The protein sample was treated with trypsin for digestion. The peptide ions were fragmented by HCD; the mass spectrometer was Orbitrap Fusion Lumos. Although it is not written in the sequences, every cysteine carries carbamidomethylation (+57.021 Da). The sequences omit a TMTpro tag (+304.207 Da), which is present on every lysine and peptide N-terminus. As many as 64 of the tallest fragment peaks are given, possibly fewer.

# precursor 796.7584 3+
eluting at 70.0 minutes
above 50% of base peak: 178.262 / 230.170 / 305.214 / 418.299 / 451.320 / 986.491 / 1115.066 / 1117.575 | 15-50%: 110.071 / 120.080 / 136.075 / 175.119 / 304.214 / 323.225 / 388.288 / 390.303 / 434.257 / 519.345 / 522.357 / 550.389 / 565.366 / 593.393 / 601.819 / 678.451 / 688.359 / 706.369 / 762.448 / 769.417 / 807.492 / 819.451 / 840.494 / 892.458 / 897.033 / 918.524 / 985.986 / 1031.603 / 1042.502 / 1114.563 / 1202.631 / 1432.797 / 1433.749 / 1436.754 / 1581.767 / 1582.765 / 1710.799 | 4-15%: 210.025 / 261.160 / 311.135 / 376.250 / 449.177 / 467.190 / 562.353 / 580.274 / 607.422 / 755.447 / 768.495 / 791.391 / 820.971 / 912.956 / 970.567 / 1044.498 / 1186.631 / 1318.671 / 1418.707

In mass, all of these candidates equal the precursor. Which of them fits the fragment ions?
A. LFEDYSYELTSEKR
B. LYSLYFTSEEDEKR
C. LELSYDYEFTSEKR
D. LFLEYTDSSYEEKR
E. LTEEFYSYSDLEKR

D fits best. The counts of b and y ions that match are 6 for A, 5 for B, 5 for C, 15 for D and 6 for E.

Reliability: high
Matched peaks: 418.299: b1+ | 305.214: tag ion | 565.366: b2+ | 807.492: b4+ | 601.819: y7++ | 175.119: y1+ | 390.303: a1+ | 136.075: imm. Y | 678.451: b3+ | 304.214: y2++ | 120.080: imm. F | 1202.631: y7+ | 1582.765: y10+ M+1 | 985.986: y13++ | 1581.767: y10+ | 1710.799: y11+ | 1186.631: b7+ | 607.422: y2+ | 791.391: y10++ | 1418.707: y9+